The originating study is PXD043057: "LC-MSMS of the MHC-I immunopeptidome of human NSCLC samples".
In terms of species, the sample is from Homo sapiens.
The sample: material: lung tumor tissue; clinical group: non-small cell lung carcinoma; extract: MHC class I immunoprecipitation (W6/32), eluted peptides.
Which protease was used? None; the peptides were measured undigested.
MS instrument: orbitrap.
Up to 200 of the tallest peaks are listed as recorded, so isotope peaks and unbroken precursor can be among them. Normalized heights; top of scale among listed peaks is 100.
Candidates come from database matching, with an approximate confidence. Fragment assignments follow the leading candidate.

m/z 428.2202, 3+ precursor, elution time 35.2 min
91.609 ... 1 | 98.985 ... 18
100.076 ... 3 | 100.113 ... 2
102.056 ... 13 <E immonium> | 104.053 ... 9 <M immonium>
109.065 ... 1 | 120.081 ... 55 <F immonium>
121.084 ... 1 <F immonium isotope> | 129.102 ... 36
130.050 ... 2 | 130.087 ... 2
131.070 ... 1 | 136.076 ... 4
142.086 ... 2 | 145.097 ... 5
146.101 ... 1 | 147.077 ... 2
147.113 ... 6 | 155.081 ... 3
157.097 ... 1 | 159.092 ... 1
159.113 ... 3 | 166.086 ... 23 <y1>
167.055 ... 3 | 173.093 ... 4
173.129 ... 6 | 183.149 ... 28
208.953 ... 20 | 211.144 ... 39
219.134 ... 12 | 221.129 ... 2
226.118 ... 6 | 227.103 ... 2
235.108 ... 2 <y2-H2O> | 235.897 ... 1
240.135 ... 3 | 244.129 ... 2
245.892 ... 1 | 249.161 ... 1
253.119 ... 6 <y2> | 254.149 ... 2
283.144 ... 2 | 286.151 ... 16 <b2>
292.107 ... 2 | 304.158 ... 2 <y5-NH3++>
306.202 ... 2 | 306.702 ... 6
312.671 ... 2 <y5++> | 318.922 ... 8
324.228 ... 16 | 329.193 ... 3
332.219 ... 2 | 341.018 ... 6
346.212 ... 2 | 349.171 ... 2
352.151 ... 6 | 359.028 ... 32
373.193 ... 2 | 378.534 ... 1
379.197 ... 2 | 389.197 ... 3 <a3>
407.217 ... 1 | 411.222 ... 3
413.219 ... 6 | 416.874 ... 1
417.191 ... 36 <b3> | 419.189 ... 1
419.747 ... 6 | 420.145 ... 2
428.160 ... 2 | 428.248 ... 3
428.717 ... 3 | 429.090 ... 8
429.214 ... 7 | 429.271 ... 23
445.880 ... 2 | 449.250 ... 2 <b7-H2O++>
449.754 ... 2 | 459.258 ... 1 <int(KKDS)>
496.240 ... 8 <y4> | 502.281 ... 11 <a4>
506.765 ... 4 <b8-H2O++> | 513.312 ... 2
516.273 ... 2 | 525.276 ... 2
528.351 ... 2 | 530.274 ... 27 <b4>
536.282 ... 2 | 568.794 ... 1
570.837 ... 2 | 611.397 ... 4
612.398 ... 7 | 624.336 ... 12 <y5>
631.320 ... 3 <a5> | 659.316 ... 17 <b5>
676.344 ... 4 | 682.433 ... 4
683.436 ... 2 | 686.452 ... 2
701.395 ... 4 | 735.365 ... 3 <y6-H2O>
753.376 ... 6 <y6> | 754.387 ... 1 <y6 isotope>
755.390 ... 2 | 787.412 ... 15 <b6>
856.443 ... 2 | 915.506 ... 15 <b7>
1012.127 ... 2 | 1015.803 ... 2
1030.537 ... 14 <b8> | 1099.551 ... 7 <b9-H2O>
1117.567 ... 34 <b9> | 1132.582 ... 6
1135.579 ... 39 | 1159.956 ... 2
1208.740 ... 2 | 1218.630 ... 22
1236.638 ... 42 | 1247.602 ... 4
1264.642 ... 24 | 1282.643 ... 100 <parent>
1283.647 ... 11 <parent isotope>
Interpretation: REMLEKKDSF, 0.99
Elemental formula: C55H91N15O18S
Share of listed intensity explained: 44%
Backbone bonds with an ion: 8 of 9
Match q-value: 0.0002
Protein match: Inositol 1,4,5-trisphosphate-gated calcium channel ITPR2 (ITPR2, Q14571)
Protein's organism: Homo sapiens
Neutral mass: 1281.639 Da
Residues whose order the peaks leave open: R1-E2